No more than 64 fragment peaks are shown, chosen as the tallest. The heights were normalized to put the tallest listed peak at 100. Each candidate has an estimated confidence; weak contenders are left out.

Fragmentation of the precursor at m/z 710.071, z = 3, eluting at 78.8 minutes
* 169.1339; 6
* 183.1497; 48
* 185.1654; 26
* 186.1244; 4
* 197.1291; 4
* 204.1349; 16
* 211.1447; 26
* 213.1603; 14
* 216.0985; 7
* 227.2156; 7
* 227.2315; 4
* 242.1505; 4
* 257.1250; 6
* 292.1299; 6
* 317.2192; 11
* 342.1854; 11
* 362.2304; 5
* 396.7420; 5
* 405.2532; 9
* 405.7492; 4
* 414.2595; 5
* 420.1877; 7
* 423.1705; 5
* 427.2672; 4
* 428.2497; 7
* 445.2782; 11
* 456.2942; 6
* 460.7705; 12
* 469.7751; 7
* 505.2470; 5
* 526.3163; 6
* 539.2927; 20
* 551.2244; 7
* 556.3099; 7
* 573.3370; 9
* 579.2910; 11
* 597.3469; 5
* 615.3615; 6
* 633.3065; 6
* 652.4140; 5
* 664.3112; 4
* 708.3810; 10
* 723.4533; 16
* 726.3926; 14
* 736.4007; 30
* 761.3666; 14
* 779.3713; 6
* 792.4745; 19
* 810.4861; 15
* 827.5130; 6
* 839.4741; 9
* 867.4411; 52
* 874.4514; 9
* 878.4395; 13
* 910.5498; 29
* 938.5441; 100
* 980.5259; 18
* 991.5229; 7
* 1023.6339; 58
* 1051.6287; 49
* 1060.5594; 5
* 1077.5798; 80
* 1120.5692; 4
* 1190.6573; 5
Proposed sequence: VLSRPVASQLPIMYQQLGK, 99%
Modified residues: none | Matched intensity: 86% | Protein: Prohibitin-2a isoform X1 (phb2a, A0AC58GFD7) | Species: Danio rerio
Peak assignments: 169.1339 internal-PV-CO, 183.1497 internal-LP-CO, 185.1654 a2, 186.1244 y2-H2O, 197.1291 internal-PV, 204.1349 y2, 211.1447 internal-LP, 213.1603 b2, 216.0985 internal-SQ, 242.1505 internal-QL, 257.1250 internal-QQ, 292.1299 internal-YQ, 317.2192 y3, 342.1854 internal-PIM, 362.2304 b7++, 396.7420 b8-H2O++, 405.7492 b8++, 420.1877 internal-YQQ, 423.1705 internal-MYQ, 427.2672 y4-H2O, 428.2497 y4-NH3, 445.2782 y4, 456.2942 b4, 460.7705 b9-H2O++, 469.7751 b9++, 505.2470 internal-PIMY, 526.3163 b10++, 539.2927 y9++, 556.3099 y5-NH3, 573.3370 y5, 633.3065 internal-PIMYQ, 652.4140 b6, 723.4533 b7, 736.4007 y6, 761.3666 internal-PIMYQQ, 792.4745 b8-H2O, 810.4861 b8, 867.4411 y7, 910.5498 a9, 938.5441 b9, 980.5259 y8, 1023.6339 a10, 1051.6287 b10, 1060.5594 y9-NH3, 1077.5798 y9, 1190.6573 y10

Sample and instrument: The sample derives from Danio rerio. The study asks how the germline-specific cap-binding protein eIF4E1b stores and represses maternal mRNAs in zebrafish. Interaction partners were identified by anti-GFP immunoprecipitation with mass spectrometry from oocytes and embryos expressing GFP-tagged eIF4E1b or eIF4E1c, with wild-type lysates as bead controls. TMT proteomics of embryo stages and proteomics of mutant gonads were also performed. Proteolytic enzyme: trypsin. Fragmentation method: HCD.